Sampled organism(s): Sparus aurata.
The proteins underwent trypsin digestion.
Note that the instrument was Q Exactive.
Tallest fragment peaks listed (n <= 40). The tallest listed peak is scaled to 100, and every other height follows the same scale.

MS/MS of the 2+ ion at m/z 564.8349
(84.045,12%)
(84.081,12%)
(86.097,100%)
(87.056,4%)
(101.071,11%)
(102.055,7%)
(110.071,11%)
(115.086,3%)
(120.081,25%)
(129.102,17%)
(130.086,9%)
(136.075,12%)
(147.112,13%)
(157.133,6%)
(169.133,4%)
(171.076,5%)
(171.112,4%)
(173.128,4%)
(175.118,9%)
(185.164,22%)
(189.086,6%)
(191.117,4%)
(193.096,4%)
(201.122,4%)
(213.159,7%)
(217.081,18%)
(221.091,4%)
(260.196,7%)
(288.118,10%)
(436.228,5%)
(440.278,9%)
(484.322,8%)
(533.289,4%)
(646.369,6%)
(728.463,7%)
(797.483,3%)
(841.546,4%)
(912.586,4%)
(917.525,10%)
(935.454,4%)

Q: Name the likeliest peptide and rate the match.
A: TDAIQNILLK (firm, 99%)

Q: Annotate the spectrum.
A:
84.045 → immonium Q-NH3
84.081 → immonium K-NH3
86.097 → immonium L/I
87.056 → immonium N
101.071 → immonium Q
129.102 → y1-H2O
130.086 → y1-NH3
147.112 → y1
189.086 → a2
217.081 → b2
260.196 → y2
288.118 → b3
728.463 → y6
841.546 → y7
912.586 → y8

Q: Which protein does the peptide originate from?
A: Bactericidal permeability-increasing protein (bpifcl, A0A671VJD1), residues 413 to 422.

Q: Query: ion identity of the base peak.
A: The peak at m/z 86.097 is the ion immonium L/I, which here means the immonium ion of leucine or isoleucine.